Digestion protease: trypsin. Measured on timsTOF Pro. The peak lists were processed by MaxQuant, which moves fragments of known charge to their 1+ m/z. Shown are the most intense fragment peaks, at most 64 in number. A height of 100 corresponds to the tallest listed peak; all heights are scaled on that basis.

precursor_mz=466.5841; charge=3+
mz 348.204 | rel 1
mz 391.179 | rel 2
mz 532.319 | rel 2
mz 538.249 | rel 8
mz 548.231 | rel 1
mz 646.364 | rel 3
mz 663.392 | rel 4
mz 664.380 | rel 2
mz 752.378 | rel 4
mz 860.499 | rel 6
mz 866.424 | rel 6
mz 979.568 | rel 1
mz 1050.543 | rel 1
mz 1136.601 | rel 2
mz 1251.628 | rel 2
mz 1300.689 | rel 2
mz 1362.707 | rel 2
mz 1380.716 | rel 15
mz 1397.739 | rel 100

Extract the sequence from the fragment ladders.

The precursor at m/z 466.5841 with charge 3+ has a neutral mass of 1396.730 Da.

y fragments, read from the C-terminus, starting with one water and one proton (19.018):
y? 391.179: +372.161 = a mass that would fit W + W
y? 538.249: +147.070 = F
y? 752.378: +214.129 = a gap that may be L/I + T (this step gives no order)
y? 866.424: +114.046 = N
y? 1050.543: +184.119 = a gap that may be A + L/I (this step gives no order)
y? 1300.689: +250.146 = a gap that may be H + L/I (this step gives no order)
The last y ion falls 97.05 short of MH+, which corresponds to P

The b ladder begins at 1.007 (a proton) and is read from the N-terminus:
b? 348.204: +347.197 = a gap, not read here
b? 532.319: +184.115 = a gap that may be A + L/I (this step gives no order)
b? 646.364: +114.045 = N
b? 860.499: +214.135 = a gap that may be L/I + T (this step gives no order)
b? 1136.601: +276.102 = a gap that may be E + F (this step gives no order)
b? 1251.628: +115.027 = D
Step from the final b ion to the whole peptide (MH+ - H2O): 128.10 = K

From b 1136.601, y 391.179 and the neutral mass: 129.03 = E

These singly charged ions give only part of the sequence: P[250.146][184.115]N[214.135]FEDK.

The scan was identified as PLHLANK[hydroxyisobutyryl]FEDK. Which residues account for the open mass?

250.146 = LH (calculated 250.143)
184.115 = LA (calculated 184.121)
214.135 = K[hydroxyisobutyryl] (calculated 214.132)
Whole peptide: calculated 1396.735 Da, measured 1396.730.

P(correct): 90%
Annotated peaks:
* 1397.739 = precursor
* 538.249 = y4
* 860.499 = b7
* 866.424 = y6
* 752.378 = y5
* 646.364 = b6
* 1136.601 = b9
* 391.179 = y3
* 1300.689 = y10
* 1251.628 = b10
* 532.319 = b5
* 348.204 = b3
* 1050.543 = y8